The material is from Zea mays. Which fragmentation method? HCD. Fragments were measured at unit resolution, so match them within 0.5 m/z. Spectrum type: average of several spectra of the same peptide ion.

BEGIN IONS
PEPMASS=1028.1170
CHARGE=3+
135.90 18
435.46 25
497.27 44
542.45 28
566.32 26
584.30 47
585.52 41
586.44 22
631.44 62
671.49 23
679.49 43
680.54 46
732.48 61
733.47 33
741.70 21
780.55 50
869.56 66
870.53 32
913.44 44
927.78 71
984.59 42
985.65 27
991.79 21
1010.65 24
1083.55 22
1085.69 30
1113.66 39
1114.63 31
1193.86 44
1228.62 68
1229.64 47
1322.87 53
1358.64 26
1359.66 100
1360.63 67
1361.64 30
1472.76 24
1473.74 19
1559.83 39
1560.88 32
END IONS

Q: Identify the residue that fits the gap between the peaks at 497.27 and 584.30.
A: Measured gap 87.03 versus residue mass 87.03: a match to serine (S).

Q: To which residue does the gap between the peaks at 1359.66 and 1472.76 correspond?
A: The observed gap, 113.10, agrees with the residue mass of leucine or isoleucine (L/I), 113.08.

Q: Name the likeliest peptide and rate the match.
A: (ac)-MEHGSLTDSTSSTFSIMDEDHTLANSAR
Chance of being right: 0.99

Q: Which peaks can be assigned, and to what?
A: y8^2+ at 435.46 | b4 at 497.27 | b10-H2O^2+ at 542.45 | b5-H2O at 566.32 | b5 at 584.30 | y6 at 631.44 | y12-H2O^2+ at 671.49 | y12^2+ at 680.54 | y7 at 732.48 | y7 13C at 733.47 | y14^2+ at 780.55 | y8 at 869.56 | y8 13C at 870.53 | b8 at 913.44 | y26^3+ or b17^2+ at 927.78 | y9 at 984.59 | y18^2+ at 991.79 | b10-H2O at 1083.55 | y20^2+ at 1085.69 | y10 at 1113.66 | y10 13C at 1114.63 | y22^2+ at 1193.86 | y11 at 1228.62 | y11 13C at 1229.64 | b13-H2O at 1358.64 | y12 at 1359.66 | y12 13C at 1360.63 | y13 at 1472.76 | y13 13C at 1473.74 | y14 at 1559.83 | y14 13C at 1560.88

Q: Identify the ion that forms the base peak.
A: Assignment for m/z 1359.66: y12, i.e. the last 12 residues (MDEDHTLANSAR), charge 1+.

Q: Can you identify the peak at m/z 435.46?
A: For m/z 435.46, the assignment is y8^2+: the last 8 residues (HTLANSAR), charge 2+.

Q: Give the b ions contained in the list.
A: b4, b5 and b8.